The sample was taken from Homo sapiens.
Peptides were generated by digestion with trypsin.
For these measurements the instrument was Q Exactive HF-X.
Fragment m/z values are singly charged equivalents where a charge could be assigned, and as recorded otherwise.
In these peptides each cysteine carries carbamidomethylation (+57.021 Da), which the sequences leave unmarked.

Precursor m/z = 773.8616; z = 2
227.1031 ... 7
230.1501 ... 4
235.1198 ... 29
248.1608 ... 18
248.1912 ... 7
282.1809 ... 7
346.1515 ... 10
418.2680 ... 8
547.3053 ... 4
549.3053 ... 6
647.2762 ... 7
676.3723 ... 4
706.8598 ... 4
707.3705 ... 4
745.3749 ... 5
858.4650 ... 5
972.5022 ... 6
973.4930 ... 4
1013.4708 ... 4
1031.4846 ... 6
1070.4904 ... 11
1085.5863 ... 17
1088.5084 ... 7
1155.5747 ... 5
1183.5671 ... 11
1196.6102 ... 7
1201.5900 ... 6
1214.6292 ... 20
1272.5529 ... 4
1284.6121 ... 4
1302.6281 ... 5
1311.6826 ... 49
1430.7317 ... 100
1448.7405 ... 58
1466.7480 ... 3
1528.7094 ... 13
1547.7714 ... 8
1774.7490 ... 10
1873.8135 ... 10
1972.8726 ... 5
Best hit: HPELNIS[Phospho]EEGITK (confidence 0.99)
Mods: phosphorylation on S7
Formula: C63H104N17O26P
Precursor error: +0.7 ppm
Intensity explained: 45%
Cleavages seen: 6 of 12
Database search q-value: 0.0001
Protein: Nucleolar transcription factor 1 (UBTF, P17480)
Organism: Homo sapiens
Order taken from the database: H1-P2, N5-E8, G10-I11, T12-K13
Assignments:
m/z 227.1031: int. PE
m/z 230.1501: y(2)-H2O
m/z 235.1198: b(2)
m/z 248.1608: y(2)
m/z 346.1515: b(3)-H2O
m/z 418.2680: y(4)
m/z 547.3053: y(5)
m/z 745.3749: y(7)-H3PO4
m/z 858.4650: y(8)-H3PO4
m/z 972.5022: y(9)-H3PO4
m/z 1031.4846: b(9)-H3PO4
m/z 1070.4904: y(9)
m/z 1085.5863: y(10)-H3PO4
m/z 1088.5084: b(10)-H3PO4
m/z 1183.5671: y(10)
m/z 1201.5900: b(11)-H3PO4
m/z 1214.6292: y(11)-H3PO4
m/z 1302.6281: b(12)-H3PO4
m/z 1311.6826: y(12)-H3PO4